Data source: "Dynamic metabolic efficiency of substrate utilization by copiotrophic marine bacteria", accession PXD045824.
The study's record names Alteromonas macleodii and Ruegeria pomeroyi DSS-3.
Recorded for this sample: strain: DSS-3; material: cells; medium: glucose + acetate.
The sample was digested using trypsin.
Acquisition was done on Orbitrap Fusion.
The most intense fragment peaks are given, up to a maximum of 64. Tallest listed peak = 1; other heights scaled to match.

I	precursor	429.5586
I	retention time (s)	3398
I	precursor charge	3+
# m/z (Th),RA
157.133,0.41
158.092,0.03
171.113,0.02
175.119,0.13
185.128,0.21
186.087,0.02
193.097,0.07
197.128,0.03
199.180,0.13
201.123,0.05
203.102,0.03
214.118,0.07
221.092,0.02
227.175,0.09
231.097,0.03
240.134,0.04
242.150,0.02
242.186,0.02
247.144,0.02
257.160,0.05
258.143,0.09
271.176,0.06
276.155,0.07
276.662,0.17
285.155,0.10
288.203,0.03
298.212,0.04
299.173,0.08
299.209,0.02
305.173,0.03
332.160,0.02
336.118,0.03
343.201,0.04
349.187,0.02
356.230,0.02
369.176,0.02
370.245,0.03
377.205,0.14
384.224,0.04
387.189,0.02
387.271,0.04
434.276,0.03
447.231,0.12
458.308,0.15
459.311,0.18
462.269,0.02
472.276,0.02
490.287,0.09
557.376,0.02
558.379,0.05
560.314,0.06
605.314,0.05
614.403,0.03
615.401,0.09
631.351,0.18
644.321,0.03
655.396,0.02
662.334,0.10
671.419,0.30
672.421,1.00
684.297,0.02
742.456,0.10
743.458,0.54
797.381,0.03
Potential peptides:
1. LKGYYGDLTEK 0.90
Modifications: none; Calculated mass: 1285.6554 Da; Intensity explained: 12%; Bonds covered: 8 of 10; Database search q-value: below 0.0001; From protein: Small ribosomal subunit protein uS4 (rpsD, Q5LNM2); Residues the ladder does not order: L1-K2, E10-K11
Peak labels: 276.155 (y2), 377.205 (y3), 490.287 (y4), 605.314 (y5), 662.334 (y6), 242.186 (b2), 299.209 (b3), 462.269 (b4), 797.381 (b7), 258.143 (y2-H2O), 472.276 (y4-H2O), 644.321 (y6-H2O), 434.276 (a4)
Likely co-fragmented peptide: LAGGVAVIR (2+), giving 175.119 (y1), 185.128 (b2), 242.150 (b3), 288.203 (y2), 299.173 (b4), 387.271 (y3), 458.308 (y4), 557.376 (y5), 671.419 (y7), 742.456 (y8)